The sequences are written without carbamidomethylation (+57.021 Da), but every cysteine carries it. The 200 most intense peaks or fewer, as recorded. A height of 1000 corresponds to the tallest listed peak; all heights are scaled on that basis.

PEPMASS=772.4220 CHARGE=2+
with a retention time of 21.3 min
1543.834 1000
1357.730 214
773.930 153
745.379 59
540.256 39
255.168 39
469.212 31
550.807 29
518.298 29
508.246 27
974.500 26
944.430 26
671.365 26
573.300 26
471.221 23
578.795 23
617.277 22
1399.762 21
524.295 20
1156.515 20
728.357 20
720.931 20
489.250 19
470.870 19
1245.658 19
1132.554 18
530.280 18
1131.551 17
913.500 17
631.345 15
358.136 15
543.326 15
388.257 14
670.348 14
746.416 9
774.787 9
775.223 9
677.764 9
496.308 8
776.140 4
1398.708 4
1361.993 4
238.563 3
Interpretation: SVLLEEKNNEIQK
Certainty: high, 99%
Modifications: none | Theoretical neutral mass: 1542.8253 Da | Precursor error: +2.7 ppm | Share of listed intensity explained: 68% | Precursor neutral mass: 1542.829 Da
Peak annotations: 1543.83 = p, 1357.73 = y11, 745.38 = y6, 671.37 = b6, 471.22 = internal-NNEI, 578.80 = b10^2+, 728.36 = y6-17, 1132.55 = y9 13C, 1131.55 = y9, 913.50 = b8, 631.35 = y5, 358.14 = internal-NNE, 388.26 = y3

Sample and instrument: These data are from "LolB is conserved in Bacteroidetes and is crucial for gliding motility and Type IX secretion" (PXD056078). Sample organism: Flavobacterium johnsoniae. Peptides were produced with trypsin as the protease. For these measurements the instrument was timsTOF Pro.